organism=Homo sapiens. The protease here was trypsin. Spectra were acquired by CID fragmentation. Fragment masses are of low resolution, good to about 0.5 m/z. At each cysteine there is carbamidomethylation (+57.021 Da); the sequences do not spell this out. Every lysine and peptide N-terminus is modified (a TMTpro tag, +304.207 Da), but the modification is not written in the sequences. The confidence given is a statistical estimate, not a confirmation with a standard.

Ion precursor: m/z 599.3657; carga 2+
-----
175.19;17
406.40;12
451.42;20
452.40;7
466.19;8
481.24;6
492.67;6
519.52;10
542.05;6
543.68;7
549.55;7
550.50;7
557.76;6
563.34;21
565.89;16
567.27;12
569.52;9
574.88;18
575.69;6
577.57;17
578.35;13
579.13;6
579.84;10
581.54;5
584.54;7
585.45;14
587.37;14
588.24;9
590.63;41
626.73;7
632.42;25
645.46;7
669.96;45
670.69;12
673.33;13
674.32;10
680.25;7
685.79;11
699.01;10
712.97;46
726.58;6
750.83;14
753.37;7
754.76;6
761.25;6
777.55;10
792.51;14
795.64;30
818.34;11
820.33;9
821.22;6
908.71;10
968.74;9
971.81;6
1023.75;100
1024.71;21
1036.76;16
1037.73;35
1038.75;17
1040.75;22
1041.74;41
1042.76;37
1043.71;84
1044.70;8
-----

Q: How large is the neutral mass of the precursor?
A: 1196.717 Da, the result of (m/z minus 1.00728) times 2.

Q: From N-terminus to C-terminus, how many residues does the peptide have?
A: It has 7 residues.

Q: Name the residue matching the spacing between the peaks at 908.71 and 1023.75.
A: A difference of 115.04 is observed; it matches aspartate (D), residue mass 115.03.

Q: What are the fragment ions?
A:
| m/z | ion |
|---|---|
| 1023.75 | b6 |
| 590.63 | precursor-H2O^2 |
| 795.64 | b4 |
| 632.42 | b3 |
| 1024.71 | b6+i |
| 175.19 | y1 |
| 792.51 | y6 |
| 406.40 | b1 |
| 777.55 | b4-H2O |
| 908.71 | b5 |
| 519.52 | b2 |

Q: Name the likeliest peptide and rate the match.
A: TIIYLDR 0.95

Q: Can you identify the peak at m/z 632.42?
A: The peak at m/z 632.42 is assigned to b3, which represents the first 3 residues (TII), charge 1+.

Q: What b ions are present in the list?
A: b1, b2, b3, b4, b5 and b6.

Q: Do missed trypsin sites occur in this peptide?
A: The peptide contains none.

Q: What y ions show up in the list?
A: y1 and y6.